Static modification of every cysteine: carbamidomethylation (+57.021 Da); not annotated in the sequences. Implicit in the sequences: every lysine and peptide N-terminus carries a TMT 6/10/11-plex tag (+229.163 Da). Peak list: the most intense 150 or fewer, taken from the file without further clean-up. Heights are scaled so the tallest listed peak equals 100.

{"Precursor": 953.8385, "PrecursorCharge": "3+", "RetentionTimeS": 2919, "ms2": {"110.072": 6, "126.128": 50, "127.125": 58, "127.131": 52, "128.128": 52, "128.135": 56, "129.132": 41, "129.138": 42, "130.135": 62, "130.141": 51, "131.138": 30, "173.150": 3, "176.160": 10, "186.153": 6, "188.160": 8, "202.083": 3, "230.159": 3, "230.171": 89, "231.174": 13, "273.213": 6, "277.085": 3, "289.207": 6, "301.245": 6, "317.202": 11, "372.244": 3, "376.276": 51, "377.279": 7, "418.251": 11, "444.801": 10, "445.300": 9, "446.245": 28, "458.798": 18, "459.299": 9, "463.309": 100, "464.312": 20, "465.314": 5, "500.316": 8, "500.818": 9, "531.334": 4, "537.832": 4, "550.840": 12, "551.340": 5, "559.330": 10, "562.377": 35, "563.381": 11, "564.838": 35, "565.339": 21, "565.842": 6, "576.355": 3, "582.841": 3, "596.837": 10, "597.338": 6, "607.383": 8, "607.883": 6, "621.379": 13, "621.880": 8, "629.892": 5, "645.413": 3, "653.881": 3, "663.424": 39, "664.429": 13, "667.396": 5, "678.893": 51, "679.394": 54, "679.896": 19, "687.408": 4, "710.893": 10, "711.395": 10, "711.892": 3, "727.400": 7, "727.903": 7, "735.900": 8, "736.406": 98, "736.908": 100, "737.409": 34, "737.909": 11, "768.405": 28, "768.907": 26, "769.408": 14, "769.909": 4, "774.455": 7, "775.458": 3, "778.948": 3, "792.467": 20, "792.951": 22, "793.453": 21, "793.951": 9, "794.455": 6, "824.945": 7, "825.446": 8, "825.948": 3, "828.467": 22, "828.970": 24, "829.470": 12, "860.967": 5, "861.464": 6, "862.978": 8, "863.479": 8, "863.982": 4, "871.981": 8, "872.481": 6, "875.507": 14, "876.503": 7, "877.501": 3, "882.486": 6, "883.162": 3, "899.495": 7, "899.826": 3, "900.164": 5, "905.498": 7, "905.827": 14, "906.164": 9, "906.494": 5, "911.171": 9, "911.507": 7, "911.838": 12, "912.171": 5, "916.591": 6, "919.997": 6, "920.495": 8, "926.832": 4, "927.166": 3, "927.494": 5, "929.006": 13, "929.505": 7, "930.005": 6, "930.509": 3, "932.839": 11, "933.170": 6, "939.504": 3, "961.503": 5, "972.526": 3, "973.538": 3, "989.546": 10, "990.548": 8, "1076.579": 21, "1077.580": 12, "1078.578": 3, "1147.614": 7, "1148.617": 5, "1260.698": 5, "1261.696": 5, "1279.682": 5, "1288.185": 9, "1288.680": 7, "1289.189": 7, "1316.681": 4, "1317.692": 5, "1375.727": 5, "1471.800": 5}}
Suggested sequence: SELKM[Oxidation]EIDDLASNM[Oxidation]ETVSK (0.99)
Explained intensity: 56% | Protein match: Myosin-4 (Myh4, Q5SX39) | Residues whose order the peaks leave open: M5-E6, I7-D8, A11-N13
Annotation: 126.128 tag reporter, 127.125 tag reporter, 127.131 tag reporter, 128.128 tag reporter, 128.135 tag reporter, 129.132 tag reporter, 129.138 tag reporter, 130.135 tag reporter, 130.141 tag reporter, 131.138 tag reporter, 230.171 intact tag, 231.174 intact tag M+1, 289.207 a1, 317.202 b1, 376.276 y1, 377.279 y1 M+1, 418.251 a2, 445.300 y2-H2O, 446.245 b2, 458.798 b4++, 459.299 b4++ M+1, 463.309 y2, 464.312 y2 M+1, 465.314 y2 M+2, 531.334 a3, 559.330 b3, 562.377 y3, 563.381 y3 M+1, 596.837 b6++, 597.338 b6++ M+1, 645.413 y4-H2O, 663.424 y4, 664.429 y4 M+1, 710.893 b8++, 711.395 b8++ M+1, 711.892 b8++ M+2, 768.405 b9++, 768.907 b9++ M+1, 769.408 b9++ M+2, 769.909 b9++ M+3, 774.455 y5-H2O, 775.458 y5-H2O M+1, 792.467 y5, 824.945 b10++, 825.446 b10++ M+1, 825.948 b10++ M+2, 875.507 y6-CH4SO, 876.503 y6-CH4SO M+1, 877.501 y6-CH4SO M+2, 916.591 b4, 939.504 y6, 989.546 y7-CH4SO, 990.548 y7-CH4SO M+1, 1076.579 y8-CH4SO, 1077.580 y8-CH4SO M+1, 1078.578 y8-CH4SO M+2, 1147.614 y9-CH4SO, 1148.617 y9-CH4SO M+1, 1260.698 y10-CH4SO, 1261.696 y10-CH4SO M+1, 1375.727 y11-CH4SO, 1471.800 b9-CH4SO

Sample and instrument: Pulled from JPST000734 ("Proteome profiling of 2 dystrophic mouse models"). Taxonomy: Mus musculus. Sample details: strain: C57BL/6 background; material: tibialis anterior muscle; health: mixed: healthy and Duchenne muscular dystrophy models; time: 80 weeks of age; multiplexed genotypes: wild type, mdx, mdx52 (3 mice each); fraction: IEF fraction 31. Peptides were produced with trypsin as the protease. Fragmentation by HCD; spectra measured on Q Exactive.